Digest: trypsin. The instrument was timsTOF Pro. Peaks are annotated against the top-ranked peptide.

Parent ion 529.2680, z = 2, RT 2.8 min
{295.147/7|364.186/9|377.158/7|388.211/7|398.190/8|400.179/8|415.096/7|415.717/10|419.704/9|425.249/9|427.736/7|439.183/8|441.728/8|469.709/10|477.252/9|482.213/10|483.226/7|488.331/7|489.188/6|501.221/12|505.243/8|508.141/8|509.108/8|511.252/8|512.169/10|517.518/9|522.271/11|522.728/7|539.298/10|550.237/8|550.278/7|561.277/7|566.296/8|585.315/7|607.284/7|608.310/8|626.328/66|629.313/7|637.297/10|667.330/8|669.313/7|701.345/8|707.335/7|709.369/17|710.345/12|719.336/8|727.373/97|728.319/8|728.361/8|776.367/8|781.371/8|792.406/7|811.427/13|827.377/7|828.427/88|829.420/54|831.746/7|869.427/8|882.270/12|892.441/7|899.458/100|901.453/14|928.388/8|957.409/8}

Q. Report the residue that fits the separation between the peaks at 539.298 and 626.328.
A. Observed 87.030, residue mass 87.032, matched to serine (S).

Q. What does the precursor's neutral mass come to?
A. The calculation (m/z − 1.00728) × 2 returns 1056.521 Da.

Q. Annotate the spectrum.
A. 539.298 -> y4, 626.328 -> y5 +S, 727.373 -> y6 +T, 364.186 -> y6++, 828.427 -> y7 +T, 899.458 -> y8 +A, 295.147 -> y2-NH3, 522.271 -> y4-NH3, 608.310 -> y5-H2O, 709.369 -> y6-H2O, 710.345 -> y6-NH3, 501.221 -> b6-H2O

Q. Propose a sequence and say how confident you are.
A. SAATTSNLHR
Assignment confidence: very strong, 99%
Runners-up: none

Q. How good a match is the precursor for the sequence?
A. Calc. m/z 529.2729, error -9.2 ppm.

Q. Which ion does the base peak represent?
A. That peak, m/z 899.458, is y8: the last 8 residues (ATTSNLHR), charge 1+.